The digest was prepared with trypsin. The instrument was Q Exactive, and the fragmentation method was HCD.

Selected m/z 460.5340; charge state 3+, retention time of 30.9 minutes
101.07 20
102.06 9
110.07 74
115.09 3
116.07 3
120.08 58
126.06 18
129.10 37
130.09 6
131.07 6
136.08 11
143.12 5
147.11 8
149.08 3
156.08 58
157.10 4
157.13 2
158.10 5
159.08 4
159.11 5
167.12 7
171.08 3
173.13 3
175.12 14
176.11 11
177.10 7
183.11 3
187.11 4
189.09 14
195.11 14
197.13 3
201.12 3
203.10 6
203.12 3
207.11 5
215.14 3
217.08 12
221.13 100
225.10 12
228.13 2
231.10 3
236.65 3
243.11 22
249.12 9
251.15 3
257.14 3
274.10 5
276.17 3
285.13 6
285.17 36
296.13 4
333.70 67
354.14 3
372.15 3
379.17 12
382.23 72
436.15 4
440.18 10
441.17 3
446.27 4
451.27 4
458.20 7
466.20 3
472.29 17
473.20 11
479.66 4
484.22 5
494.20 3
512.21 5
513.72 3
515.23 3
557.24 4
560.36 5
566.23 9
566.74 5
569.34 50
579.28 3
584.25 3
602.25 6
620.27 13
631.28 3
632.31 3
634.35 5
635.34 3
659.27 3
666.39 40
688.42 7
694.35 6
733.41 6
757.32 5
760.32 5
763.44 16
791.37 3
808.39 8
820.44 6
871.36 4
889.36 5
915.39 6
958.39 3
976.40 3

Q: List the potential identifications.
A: TFSEGTHFTESH (99%)

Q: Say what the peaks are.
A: 156.08: y1, 243.11: y2, 372.15: y3, 473.20: y4, 620.27: y5, 757.32: y6, 379.17: y6 2+, 915.39: y8, 458.20: y8 2+, 249.12: b2, 760.32: b7, 225.10: y2-H2O, 354.14: y3-H2O, 602.25: y5-H2O, 513.72: y9-H2O 2+, 557.24: y10-H2O 2+, 221.13: a2, 274.10: int. SEG, 296.13: int. GTH, 515.23: int. HFTE, 102.06: immonium E, 110.07: immonium H, 120.08: immonium F